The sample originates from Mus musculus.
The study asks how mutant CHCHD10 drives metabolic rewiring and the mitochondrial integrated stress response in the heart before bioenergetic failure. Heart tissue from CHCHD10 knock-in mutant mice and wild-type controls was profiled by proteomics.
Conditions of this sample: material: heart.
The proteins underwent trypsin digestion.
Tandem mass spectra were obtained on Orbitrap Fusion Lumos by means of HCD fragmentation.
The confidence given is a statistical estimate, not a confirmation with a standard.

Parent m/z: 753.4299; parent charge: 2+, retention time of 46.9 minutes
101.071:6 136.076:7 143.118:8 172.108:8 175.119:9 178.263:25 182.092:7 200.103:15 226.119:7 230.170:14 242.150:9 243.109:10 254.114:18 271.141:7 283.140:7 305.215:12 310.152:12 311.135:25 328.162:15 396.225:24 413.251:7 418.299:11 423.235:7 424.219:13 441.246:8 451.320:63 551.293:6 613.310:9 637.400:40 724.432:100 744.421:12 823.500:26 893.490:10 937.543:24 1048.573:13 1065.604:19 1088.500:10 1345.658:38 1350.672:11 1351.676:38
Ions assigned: 101.071: a1; 172.108: a2; 182.092: b2-18; 200.103: b2; 242.150: IQ internal; 243.109: QN internal; 254.114: b3-17; 271.141: b3; 305.215: tag ion; 310.152: b4-18; 311.135: b4-17; 328.162: b4; 413.251: a5; 423.235: b5-18; 424.219: b5-17; 441.246: b5; 451.320: y1; 551.293: b6-18; 637.400: y2; 724.432: y3; 744.421: parent-18^2+; 823.500: y4; 937.543: y5; 1048.573: y6-17; 1065.604: y6
Match: QAAGIQNVSWK[TMTpro]
Conf.: high, 90%
Not ruled out: none close
Modified residues: a TMTpro tag on K11
Share of listed intensity explained: 68%
Backbone bonds with an ion: 9 of 10
From protein: Ubiquinone biosynthesis monooxygenase COQ6, mitochondrial (Coq6, Q8R1S0)
Protein positions: 224-234
Protein's organism: Mus musculus